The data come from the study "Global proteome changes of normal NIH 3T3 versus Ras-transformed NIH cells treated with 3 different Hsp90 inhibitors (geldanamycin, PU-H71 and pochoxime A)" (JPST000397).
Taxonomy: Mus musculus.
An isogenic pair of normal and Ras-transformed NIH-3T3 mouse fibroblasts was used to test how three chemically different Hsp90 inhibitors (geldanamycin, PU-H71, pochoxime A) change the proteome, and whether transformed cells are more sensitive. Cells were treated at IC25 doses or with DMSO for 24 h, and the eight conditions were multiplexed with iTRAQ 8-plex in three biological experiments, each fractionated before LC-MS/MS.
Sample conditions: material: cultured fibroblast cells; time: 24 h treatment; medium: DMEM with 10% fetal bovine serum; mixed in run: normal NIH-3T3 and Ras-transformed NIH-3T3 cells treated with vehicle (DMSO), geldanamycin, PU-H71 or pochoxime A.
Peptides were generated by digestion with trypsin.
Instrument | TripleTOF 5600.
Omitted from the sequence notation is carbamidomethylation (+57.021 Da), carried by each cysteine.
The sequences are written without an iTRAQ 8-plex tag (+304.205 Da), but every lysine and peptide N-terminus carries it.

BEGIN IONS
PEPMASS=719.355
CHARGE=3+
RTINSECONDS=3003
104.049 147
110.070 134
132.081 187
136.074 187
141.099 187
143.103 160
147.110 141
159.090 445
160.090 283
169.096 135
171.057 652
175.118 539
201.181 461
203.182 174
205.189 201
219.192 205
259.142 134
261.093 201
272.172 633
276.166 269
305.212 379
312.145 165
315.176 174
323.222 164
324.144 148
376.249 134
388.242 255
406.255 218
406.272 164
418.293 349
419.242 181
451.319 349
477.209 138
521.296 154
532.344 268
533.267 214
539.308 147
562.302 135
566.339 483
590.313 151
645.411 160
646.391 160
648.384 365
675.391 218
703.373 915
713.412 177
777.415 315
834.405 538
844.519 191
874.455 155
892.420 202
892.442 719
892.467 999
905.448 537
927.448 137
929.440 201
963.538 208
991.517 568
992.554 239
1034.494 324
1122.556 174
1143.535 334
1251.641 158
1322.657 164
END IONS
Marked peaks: 175.118 y1, 259.142 y2-NH3, 276.166 y2, 305.212 intact tag, 406.255 b1, 533.267 y4, 648.384 b3, 703.373 y6, 777.415 b4, 834.405 y7, 874.455 b5-H2O, 892.467 b5, 905.448 y8, 991.517 b6, 1034.494 y9, 1122.556 b7, 1322.657 b9
Match: TLEEDVMEAMGIQETR
Confidence: 99%
Mods: only the fixed ones
Calculated mass: 2155.0444 Da
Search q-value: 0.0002
Source protein: Large ribosomal subunit protein uL24m (Mrpl24, Q9CQ06)
Location: 193-208
Organism: Mus musculus
Measured neutral mass: 2155.043 Da
Order taken from the database: L2-E3, G11-I12, Q13-E14